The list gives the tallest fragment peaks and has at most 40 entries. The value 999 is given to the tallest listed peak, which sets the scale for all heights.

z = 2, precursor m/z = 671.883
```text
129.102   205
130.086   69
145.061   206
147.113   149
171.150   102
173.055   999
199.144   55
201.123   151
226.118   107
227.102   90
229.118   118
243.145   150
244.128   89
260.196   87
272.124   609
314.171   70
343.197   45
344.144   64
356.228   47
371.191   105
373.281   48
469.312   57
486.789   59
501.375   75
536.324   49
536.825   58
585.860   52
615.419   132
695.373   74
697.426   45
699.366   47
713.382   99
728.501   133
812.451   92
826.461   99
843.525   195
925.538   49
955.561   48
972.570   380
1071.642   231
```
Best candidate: (carb)-EVVEDINKLLK (confident)
Elemental formula: C59H103N15O20
Theoretical neutral mass: 1341.7504 Da
Matched intensity: 85%
Explained peaks:
```text
129.102   205 [y1-H2O]
130.086   69 [y1-NH3]
145.061   206 [a1]
147.113   149 [y1]
171.150   102 [internal-VV-CO]
173.055   999 [b1]
199.144   55 [internal-VV]
201.123   151 [internal-VE-CO]
226.118   107 [unknown]
227.102   90 [unknown]
229.118   118 [internal-VE]
243.145   150 [internal-NK]
244.128   89 [a2]
260.196   87 [y2]
272.124   609 [b2]
314.171   70 [unknown]
343.197   45 [a3]
344.144   64 [internal-VED]
356.228   47 [internal-INK]
371.191   105 [b3]
373.281   48 [y3]
469.312   57 [internal-INKL]
486.789   59 [y8++]
501.375   75 [y4]
536.324   49 [y9++]
536.825   58 [y9++ isotope]
585.860   52 [y10++]
615.419   132 [y5]
695.373   74 [unknown]
697.426   45 [unknown]
699.366   47 [unknown]
713.382   99 [unknown]
728.501   133 [y6]
812.451   92 [unknown]
826.461   99 [unknown]
843.525   195 [y7]
925.538   49 [unknown]
955.561   48 [unknown]
972.570   380 [y8]
1071.642   231 [y9]
```

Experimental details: Sample from Homo sapiens. Recorded for this sample: clinical group: histologically normal; time: fetal; material: ovary; extract: basic reversed-phase peptide fractionation; method: basic reversed-phase fractionation, LTQ Orbitrap Elite; fraction: 24. The protease here was trypsin. The fragments were produced by HCD.